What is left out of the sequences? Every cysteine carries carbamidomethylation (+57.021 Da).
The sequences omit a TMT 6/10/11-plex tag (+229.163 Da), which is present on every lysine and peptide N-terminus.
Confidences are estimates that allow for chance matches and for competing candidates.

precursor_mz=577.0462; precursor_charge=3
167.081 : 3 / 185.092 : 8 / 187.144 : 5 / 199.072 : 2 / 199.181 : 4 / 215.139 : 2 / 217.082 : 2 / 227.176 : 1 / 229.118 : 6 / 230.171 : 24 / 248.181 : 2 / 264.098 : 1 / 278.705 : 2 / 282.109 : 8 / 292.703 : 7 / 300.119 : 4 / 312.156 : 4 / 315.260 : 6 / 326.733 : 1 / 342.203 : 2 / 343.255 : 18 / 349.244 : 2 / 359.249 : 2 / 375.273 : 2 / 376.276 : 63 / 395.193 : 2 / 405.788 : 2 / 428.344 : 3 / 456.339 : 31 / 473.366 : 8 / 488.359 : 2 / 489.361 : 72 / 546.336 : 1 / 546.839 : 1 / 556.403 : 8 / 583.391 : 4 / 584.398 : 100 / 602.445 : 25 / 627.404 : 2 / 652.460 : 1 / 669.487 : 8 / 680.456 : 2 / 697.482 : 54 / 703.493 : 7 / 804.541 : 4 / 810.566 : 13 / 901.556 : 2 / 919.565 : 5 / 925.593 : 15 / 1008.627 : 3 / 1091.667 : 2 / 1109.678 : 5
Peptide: LLQIIDTTLLK
Est. probability: 99%
Error: +0.1 ppm
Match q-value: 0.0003
Source protein: Vam6/Vps39-like protein (VPS39, Q96JC1)
Residues: 456-466
Observed mass: 1728.117 Da
Order not fixed by the main ion series: none
Peak identities: 584.398 b3 | 489.361 y2 | 376.276 y1 | 697.482 b4 | 456.339 b2 | 602.445 y3 | 230.171 intact tag | 343.255 b1 | 925.593 b6 | 810.566 b5 | 669.487 a4 | 556.403 a3 | 703.493 y4 | 229.118 int. ID | 315.260 a1 | 187.144 int. TL-CO | 919.565 y6 | 1109.678 b8-H2O | 804.541 y5 | 199.181 int. II-CO | 1008.627 b7-H2O | 428.344 a2 | 342.203 int. IID | 901.556 y6-H2O | 217.082 int. DT | 680.456 b4-NH3 | 199.072 int. DT-H2O | 215.139 int. TL | 359.249 y1-NH3 | 227.176 int. II

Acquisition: Source organism: Homo sapiens. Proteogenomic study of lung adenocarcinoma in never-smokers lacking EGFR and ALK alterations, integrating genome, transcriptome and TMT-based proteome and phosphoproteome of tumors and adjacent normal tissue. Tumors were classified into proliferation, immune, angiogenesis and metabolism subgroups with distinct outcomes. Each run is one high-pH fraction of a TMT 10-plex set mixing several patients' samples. Digested with trypsin. Mass spectrometer: Q Exactive. Fragmentation method: HCD.